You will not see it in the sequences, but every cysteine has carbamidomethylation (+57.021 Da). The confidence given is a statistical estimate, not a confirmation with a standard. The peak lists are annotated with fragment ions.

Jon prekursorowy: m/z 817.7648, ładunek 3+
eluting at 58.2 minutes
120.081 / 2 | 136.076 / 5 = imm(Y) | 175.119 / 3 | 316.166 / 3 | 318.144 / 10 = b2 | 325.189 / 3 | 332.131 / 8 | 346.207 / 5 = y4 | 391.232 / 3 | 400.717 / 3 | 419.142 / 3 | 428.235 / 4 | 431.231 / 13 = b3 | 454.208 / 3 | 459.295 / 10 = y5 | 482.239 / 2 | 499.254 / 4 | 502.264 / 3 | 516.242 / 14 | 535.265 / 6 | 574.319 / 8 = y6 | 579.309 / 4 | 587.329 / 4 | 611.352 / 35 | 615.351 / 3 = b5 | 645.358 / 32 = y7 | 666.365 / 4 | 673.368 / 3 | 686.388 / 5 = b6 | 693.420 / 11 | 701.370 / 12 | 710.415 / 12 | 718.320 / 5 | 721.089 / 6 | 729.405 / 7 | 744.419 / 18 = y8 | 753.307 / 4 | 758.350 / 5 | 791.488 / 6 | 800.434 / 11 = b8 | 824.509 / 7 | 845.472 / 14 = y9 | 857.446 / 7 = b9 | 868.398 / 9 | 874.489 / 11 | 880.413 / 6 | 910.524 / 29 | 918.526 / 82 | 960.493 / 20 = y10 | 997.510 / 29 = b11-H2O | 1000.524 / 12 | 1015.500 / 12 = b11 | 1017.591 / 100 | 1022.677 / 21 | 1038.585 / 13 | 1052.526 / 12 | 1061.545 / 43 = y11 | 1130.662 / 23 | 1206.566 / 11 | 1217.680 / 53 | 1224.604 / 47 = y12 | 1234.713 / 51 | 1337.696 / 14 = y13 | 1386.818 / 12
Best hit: VW(diox)LLAAGGGASVIYTDTVADLGAAK
Match confidence: 0.90
Mods: dioxidation on W2
Calculated mass: 2450.2693 Da
Precursor error: +1.3 ppm
Matched intensity: 33%
Cleavages seen: 17 of 24
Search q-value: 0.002
Protein: ATP citrate synthase (PPAR00522_LOCUS18302, A0A6U0YAY1)
Protein positions: 288-312
Order not fixed by the main ion series: V1-W2, L4-A5, A10-S11, G22-K25

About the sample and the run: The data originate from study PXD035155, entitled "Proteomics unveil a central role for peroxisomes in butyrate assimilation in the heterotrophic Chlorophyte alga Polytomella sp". Sample origin: Polytomella sp. SAG 198.80. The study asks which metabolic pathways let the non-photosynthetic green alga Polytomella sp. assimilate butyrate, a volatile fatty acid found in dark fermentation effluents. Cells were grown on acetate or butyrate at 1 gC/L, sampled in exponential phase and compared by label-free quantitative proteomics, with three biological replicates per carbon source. Sample details: strain: SAG 198.80; material: cells; medium: HBP medium with butyrate (1 gC/L); time: exponential growth phase. The proteins had been digested by trypsin. Instrument for these spectra: Q Exactive HF.